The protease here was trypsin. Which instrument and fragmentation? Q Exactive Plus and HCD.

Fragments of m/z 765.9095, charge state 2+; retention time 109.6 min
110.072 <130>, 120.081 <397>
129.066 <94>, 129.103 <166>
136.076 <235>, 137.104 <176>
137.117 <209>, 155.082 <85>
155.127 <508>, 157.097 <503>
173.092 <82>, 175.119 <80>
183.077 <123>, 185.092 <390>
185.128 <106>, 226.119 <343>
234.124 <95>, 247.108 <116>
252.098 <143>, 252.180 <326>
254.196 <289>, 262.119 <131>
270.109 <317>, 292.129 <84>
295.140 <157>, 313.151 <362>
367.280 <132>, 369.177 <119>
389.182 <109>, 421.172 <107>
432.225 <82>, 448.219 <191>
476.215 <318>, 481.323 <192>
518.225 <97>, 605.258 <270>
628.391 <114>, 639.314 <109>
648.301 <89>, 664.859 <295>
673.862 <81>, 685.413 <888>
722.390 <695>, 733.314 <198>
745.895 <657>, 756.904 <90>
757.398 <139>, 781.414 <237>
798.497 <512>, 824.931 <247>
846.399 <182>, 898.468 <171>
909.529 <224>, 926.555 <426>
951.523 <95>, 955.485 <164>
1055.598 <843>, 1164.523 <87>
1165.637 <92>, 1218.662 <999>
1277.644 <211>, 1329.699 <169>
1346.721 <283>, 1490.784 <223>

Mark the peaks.
* 155.127 = y1
* 254.196 = y2
* 367.280 = y3
* 481.323 = y4
* 628.391 = y5
* 685.413 = y6
* 798.497 = y7
* 926.555 = y8
* 1055.598 = y9
* 1218.662 = y10
* 1346.721 = y11
* 673.862 = y11^2
* 722.390 = y12^2
* 185.092 = b2
* 313.151 = b3
* 476.215 = b4
* 605.258 = b5
* 733.314 = b6
* 846.399 = b7
* 1164.523 = b10
* 137.117 = y1-18
* 909.529 = y8-17
* 1329.699 = y11-17
* 664.859 = y11-18^2
* 295.140 = b3-18
* 157.097 = a2
* 448.219 = a4
* 756.904 = precursor-18^2
* 757.398 = precursor-17^2
* 226.119 = internal-PQ
* 234.124 = internal-FN-28
* 262.119 = internal-FN
* 292.129 = internal-QY
* 389.182 = internal-PQY
* 421.172 = internal-QYE
* 432.225 = internal-LGFN
* 518.225 = internal-PQYE
* 120.081 = Imm-F
* 136.076 = Imm-Y

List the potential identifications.
SPQYEQLGFNLVK[Label:13C(6)15N(2)]
Confidence: 0.99
Other possibilities: n/a

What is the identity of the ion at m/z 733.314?
At m/z 733.314 the ion is b6, which denotes the first 6 residues (SPQYEQ), charge 1+.

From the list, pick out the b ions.
b2, b3, b4, b5, b6, b7 and b10.

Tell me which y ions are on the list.
y1, y2, y3, y4, y5, y6, y7, y8, y9, y10, y11 and y12.

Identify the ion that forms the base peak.
m/z: 1218.662 | Ion: y10 | Description: the last 10 residues (YEQLGFNLVK), charge 1+